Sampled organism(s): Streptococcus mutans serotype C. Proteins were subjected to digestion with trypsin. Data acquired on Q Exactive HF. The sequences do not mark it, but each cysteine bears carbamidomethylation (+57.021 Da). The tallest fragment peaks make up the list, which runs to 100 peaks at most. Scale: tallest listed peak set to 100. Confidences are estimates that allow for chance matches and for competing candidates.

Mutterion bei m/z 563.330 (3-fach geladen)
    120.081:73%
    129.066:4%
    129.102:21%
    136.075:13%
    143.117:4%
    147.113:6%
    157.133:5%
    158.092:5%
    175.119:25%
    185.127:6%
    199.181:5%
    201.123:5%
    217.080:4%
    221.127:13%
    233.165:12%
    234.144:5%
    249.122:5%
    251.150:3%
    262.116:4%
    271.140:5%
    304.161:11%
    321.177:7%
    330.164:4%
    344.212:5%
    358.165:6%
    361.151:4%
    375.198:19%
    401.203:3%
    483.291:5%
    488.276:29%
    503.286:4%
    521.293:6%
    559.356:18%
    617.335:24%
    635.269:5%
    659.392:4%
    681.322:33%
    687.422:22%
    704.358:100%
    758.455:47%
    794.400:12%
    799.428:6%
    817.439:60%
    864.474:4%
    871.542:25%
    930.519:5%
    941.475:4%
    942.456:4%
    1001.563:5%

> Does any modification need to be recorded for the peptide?
No, none.

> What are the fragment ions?
175.119	y1
304.161	y2
375.198	y3
488.276	y4
704.358	y6
817.439	y7
930.519	y8
1001.563	y9
559.356	b5
687.422	b6
344.212	b6++
758.455	b7
871.542	b8
158.092	y1-NH3
799.428	y7-H2O
157.133	internal AL-CO
185.127	internal AL
201.123	internal LS
217.080	internal SE
271.140	internal AQA
330.164	internal LSE
401.203	internal SELA
120.081	F immonium

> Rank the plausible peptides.
KFLVAQALLSELAER [99%]